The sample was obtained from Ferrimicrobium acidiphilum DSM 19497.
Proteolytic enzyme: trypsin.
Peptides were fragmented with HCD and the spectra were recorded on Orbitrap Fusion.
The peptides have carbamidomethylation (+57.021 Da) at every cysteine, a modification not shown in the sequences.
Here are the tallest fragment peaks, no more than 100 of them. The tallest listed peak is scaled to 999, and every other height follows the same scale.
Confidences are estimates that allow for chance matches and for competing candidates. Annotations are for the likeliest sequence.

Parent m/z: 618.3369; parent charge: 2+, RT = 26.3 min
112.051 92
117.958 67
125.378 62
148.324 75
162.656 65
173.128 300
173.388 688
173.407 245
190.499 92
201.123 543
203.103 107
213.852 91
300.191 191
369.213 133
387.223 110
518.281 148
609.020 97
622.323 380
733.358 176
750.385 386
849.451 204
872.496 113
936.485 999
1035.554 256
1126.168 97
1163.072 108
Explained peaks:
622.32	y6
750.39	y7
849.45	y8
936.49	y9
1035.55	y10
518.28	y10++
201.12	b2
300.19	b3
387.22	b4
733.36	y7-NH3
369.21	b4-H2O
173.13	a2
Peptide: SLVSVQGSLAM[Oxidation]K (0.90)
Modified residues: oxidation on M11 | Precursor error: +0.1 ppm | Backbone bonds with an ion: 5 of 11 | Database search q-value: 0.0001 | From protein: Acyl-CoA dehydrogenase (mmgC4, A0A0D8FS98) | Precursor neutral mass: 1234.659 Da | Residues the ladder does not order: S1-L2, G7-K12